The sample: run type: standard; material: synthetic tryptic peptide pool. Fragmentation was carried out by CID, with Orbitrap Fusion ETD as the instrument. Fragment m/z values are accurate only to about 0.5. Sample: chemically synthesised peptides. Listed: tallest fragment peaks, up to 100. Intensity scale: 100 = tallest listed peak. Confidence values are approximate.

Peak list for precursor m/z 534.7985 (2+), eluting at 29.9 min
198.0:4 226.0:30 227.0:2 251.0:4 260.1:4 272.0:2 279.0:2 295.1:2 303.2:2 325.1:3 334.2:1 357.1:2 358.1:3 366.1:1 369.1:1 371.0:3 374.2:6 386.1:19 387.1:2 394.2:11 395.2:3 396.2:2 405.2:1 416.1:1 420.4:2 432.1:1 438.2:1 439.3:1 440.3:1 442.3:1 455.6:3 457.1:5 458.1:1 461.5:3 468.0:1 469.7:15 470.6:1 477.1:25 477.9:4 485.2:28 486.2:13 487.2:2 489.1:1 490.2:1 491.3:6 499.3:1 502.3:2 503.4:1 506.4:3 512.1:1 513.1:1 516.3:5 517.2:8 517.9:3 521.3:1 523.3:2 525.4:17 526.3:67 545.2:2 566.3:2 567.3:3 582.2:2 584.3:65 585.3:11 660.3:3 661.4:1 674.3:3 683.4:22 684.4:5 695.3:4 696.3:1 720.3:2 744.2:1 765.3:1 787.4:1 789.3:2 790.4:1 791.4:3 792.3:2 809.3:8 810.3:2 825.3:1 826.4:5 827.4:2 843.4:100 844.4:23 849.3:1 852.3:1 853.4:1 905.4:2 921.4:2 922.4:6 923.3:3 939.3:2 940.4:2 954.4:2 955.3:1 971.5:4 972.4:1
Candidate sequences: {"PQC[+57.0215]VPINLK": 0.99}
Chemical formula: C47H81N13O13S
Calculated mass: 1067.5798 Da
Precursor mass error: +2.5 ppm
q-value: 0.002
Measured neutral mass: 1067.582 Da
Order not shown by the fragments: P5-I6
Fragment matches:
| m/z | ion |
|---|---|
| 198.0 | a2 |
| 226.0 | b2 |
| 260.1 | y2 |
| 357.1 | y3-NH3 |
| 358.1 | a3 |
| 374.2 | y3 |
| 386.1 | b3 |
| 387.1 | b3+i |
| 485.2 | b4 |
| 567.3 | y5-NH3 |
| 584.3 | y5 |
| 585.3 | y5+i |
| 683.4 | y6 |
| 684.4 | y6+i |
| 695.3 | b6 |
| 696.3 | b6+i |
| 791.4 | b7-H2O |
| 809.3 | b7 |
| 810.3 | b7+i |
| 826.4 | y7-NH3 |
| 827.4 | y7-NH3+i |
| 843.4 | y7 |
| 844.4 | y7+i |
| 905.4 | b8-NH3 |
| 922.4 | b8 |
| 923.3 | b8+i |
| 954.4 | y8-NH3 |
| 955.3 | y8-NH3+i |
| 971.5 | y8 |
| 972.4 | y8+i |